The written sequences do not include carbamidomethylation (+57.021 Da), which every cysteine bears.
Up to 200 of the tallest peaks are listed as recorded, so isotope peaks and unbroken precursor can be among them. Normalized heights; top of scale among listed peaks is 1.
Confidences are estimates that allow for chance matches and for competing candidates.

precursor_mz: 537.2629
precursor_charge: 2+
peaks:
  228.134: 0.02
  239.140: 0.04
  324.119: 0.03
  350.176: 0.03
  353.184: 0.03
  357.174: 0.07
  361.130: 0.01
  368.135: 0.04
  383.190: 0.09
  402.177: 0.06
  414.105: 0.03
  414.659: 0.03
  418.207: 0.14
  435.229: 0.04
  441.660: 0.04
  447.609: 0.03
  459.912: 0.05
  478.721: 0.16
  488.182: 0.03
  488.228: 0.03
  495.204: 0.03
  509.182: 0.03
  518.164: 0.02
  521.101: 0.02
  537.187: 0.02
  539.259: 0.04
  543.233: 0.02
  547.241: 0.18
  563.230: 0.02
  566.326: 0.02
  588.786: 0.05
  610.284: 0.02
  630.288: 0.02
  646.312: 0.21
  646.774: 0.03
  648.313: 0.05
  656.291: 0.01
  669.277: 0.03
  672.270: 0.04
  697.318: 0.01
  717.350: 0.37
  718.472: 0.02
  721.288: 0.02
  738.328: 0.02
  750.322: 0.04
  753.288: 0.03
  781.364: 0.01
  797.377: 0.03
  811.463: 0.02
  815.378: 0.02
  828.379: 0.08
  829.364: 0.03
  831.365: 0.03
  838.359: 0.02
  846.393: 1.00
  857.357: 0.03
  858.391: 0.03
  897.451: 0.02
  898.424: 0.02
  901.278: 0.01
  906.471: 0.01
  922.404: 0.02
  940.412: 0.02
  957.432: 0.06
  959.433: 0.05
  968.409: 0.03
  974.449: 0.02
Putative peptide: VQEAVEENR - secure
Mods: none; Molecular formula: C43H72N14O18; Error: -3.4 ppm; Explained intensity: 61%; Precursor neutral mass: 1072.511 Da
Assignments:
b2: 228.134
y6-H2O++: 350.176
b3: 357.174
y3: 418.207
y8-H2O++: 478.721
y4: 547.241
y5: 646.312
y6: 717.350
y7-H2O: 828.379
y7-NH3: 829.364
y7: 846.393
y8-NH3: 957.432
y8: 974.449

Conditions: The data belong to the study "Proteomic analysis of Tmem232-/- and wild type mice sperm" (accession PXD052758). Sample from Mus musculus. The sample: material: sperm from caudal epididymis; time: 8 weeks old; multiplexed genotypes: Tmem232 knockout and wild type. Digested with trypsin. Instrument | timsTOF Pro. Fragment m/z values are singly charged equivalents where a charge could be assigned, and as recorded otherwise.